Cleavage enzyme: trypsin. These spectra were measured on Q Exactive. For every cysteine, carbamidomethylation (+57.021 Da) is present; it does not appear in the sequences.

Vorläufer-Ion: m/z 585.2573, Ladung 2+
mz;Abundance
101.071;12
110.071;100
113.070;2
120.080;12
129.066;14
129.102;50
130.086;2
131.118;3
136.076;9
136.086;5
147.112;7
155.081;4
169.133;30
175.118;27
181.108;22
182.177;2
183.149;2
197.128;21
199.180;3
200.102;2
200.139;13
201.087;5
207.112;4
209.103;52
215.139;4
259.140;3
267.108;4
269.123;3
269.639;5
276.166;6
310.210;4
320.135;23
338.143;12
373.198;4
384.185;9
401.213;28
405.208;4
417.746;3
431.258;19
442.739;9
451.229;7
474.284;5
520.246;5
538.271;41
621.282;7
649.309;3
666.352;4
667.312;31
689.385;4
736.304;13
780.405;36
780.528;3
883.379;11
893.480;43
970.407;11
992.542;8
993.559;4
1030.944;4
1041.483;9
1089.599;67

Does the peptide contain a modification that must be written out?
Modifications to report: none.

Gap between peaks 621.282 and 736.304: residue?
A difference of 115.022 is observed; it matches aspartate (D), residue mass 115.027.

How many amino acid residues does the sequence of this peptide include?
11 amino acid residues.

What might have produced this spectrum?
GAASFDTDETR
Confidence: 0.99
Other contenders: none

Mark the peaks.
175.12 [y_1], 276.17 [y_2], 405.21 [y_3], 621.28 [y_5], 736.30 [y_6], 883.38 [y_7], 970.41 [y_8], 129.07 [b_2], 200.10 [b_3], 259.14 [y_2-NH3], 269.12 [b_4-H2O], 101.07 [a_2], 120.08 [imm(F)]
Likely also present: HAELSKPVLIEHPER [z=3] - 209.10 [b_2], 338.14 [b_3], 401.21 [y_3], 451.23 [b_4], 538.27 [y_4], 666.35 [b_6], 667.31 [y_5], 893.48 [y_7], 1089.60 [y_9]